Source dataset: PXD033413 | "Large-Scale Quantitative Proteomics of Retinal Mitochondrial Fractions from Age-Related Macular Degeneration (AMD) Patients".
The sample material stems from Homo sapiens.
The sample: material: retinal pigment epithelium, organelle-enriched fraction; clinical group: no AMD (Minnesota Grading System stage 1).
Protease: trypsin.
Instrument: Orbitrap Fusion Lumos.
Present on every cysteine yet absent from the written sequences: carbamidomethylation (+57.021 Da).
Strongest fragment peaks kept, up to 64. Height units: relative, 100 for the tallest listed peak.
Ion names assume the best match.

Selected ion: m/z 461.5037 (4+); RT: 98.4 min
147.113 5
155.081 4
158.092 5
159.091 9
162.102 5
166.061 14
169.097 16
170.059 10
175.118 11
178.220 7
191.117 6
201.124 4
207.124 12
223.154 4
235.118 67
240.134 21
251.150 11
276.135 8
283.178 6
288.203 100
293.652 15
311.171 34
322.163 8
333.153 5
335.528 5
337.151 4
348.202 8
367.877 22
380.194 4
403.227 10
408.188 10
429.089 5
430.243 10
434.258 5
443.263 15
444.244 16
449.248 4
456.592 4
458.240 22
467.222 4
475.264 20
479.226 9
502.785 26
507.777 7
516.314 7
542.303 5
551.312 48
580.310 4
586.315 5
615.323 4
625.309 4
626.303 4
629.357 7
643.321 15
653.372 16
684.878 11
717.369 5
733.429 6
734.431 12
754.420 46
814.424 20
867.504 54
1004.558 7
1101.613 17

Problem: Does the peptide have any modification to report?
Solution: No, nothing to report.

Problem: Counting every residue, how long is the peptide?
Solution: Number of residues: 17.

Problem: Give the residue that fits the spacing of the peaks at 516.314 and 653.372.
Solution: The match is histidine (H): gap 137.058, residue mass 137.059.

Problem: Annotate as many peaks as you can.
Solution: 158.09 y1-NH3 | 169.10 b2 | 175.12 y1 | 207.12 internal-PH-CO | 223.15 internal-HL-CO | 235.12 internal-PH | 240.13 b3 | 251.15 internal-HL | 276.14 internal-FQ | 283.18 a4 | 288.20 y2 | 311.17 b4 | 333.15 internal-FQG | 335.53 y8^3 | 348.20 internal-PHL | 367.88 y9^3 | 403.23 y3 | 430.24 a5 | 434.26 y7^2 | 449.25 internal-PHLT | 458.24 b5 | 467.22 internal-THLD | 502.79 y8^2 | 516.31 y4 | 542.30 y9-H2O^2 | 551.31 y9^2 | 615.32 a7 | 625.31 b7-H2O | 629.36 y11^2 | 643.32 b7 | 653.37 y5 | 684.88 y12-NH3^2 | 754.42 y6 | 867.50 y7 | 1004.56 y8 | 1101.61 y9

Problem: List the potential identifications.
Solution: PAAAFQGVPHLTHLDLR (confidence 99%)

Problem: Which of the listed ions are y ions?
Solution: y1, y2, y3, y4, y5, y6, y7, y8, y9 and y11.

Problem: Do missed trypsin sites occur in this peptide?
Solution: It has none.

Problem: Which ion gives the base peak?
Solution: m/z: 288.203 | Ion: y2 | Description: the last 2 residues (LR), charge 1+